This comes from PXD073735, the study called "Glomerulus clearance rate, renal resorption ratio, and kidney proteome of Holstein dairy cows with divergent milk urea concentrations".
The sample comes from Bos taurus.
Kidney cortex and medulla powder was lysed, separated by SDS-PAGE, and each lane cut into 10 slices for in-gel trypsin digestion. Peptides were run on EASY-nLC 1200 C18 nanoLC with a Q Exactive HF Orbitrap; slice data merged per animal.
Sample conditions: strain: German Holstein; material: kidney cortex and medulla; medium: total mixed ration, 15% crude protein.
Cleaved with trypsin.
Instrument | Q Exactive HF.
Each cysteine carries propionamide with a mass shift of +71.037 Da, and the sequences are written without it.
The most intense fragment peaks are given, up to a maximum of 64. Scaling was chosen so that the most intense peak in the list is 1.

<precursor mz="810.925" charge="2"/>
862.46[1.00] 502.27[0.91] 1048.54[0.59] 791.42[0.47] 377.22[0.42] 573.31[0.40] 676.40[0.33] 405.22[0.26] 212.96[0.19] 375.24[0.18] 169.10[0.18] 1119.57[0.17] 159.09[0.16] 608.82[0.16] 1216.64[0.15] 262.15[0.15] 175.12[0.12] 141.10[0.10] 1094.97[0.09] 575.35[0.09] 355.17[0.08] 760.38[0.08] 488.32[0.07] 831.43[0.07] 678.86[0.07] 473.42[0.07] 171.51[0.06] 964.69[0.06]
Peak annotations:
* 862.46 = y8
* 502.27 = b4
* 1048.54 = y9
* 791.42 = y7
* 377.22 = a3
* 573.31 = b5
* 676.40 = y6
* 375.24 = y3
* 169.10 = internal PA
* 1119.57 = y10
* 159.09 = immonium W
* 608.82 = y11++
* 1216.64 = y11
* 262.15 = y2
* 175.12 = y1
* 141.10 = internal PA-CO
* 575.35 = y5
* 488.32 = y4
Best match: RTFPAWADTSILSR
Reliability: 99%
Molecular formula: C73H113N21O21; Matched intensity: 84%; Backbone bonds with an ion: 11 of 13; Source protein: Methylmalonate-semialdehyde/malonate-semialdehyde dehydrogenase [acylating], mitochondrial (ALDH6A1, Q07536); Position in protein: 90-103; Order not fixed by the main ion series: R1-F3